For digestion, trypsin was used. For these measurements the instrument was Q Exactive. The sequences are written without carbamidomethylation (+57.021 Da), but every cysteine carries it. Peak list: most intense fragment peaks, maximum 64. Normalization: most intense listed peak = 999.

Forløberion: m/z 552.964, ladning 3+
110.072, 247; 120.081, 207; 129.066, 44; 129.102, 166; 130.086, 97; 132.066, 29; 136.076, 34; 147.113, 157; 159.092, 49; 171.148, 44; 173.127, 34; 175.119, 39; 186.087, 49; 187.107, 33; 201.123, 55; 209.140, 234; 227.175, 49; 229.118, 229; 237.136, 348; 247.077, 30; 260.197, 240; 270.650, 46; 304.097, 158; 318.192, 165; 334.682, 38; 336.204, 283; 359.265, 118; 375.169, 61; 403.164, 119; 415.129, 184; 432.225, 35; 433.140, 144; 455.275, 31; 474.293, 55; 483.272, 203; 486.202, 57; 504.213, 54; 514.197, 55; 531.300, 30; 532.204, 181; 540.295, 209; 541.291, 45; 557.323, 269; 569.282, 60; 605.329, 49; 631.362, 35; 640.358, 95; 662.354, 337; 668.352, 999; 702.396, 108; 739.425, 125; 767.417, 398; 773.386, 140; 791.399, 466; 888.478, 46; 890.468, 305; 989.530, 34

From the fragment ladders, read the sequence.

The 3+ precursor ion, m/z 552.964, has neutral mass 1655.870 Da.

y ions, from the C-terminus, starting at water plus a proton (19.018):
y1 147.113: +128.095 = K
y2 260.197: +113.084 = L/I
y3 359.265: +99.068 = V
y4 474.293: +115.028 = D
y5 605.329: +131.036 = M
y6 662.354: +57.025 = G
y7 791.399: +129.045 = E
y8 890.468: +99.069 = V
y9 989.530: +99.062 = V
Step from the final y ion to the whole peptide (MH+): 667.35 = residues not identified by this step

In the b series, reading runs from the N-terminus and begins at a proton (1.007):
b2 237.136: +236.129 = possibly H + V
b3 336.204: +99.068 = V
b4 483.272: +147.068 = F
b5 540.295: +57.023 = G
b6 668.352: +128.057 = Q
b7 767.417: +99.065 = V

These steps get as far as [gap 236.129]VFGQVVEGMDVLK, leaving the gaps open. Mass does not tell L from I, so L stands for either.

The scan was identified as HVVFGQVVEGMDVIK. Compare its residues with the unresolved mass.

HV accounts for the 236.129 gap (calc. 236.127).
Its calculated mass is 1655.871 Da, and the precursor gives 1655.870.

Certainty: 99%
Fragment assignments:
147.11 → y1+
260.20 → y2+
359.27 → y3+
474.29 → y4+
605.33 → y5+
662.35 → y6+
791.40 → y7+
890.47 → y8+
989.53 → y9+
237.14 → b2+
336.20 → b3+
483.27 → b4+
540.30 → b5+
270.65 → b5++
668.35 → b6+
334.68 → b6++
767.42 → b7+
129.10 → y1-H2O+
130.09 → y1-NH3+
773.39 → y7-H2O+
318.19 → b3-H2O+
209.14 → a2+
455.28 → a4+
640.36 → a6+
739.43 → a7+
186.09 → GQ internal
201.12 → VE-CO internal
229.12 → VE internal
247.08 → MD internal
304.10 → GMD internal
403.16 → GMDV internal
432.23 → VFGQ internal
433.14 → EGMD internal
110.07 → Imm-H
120.08 → Imm-F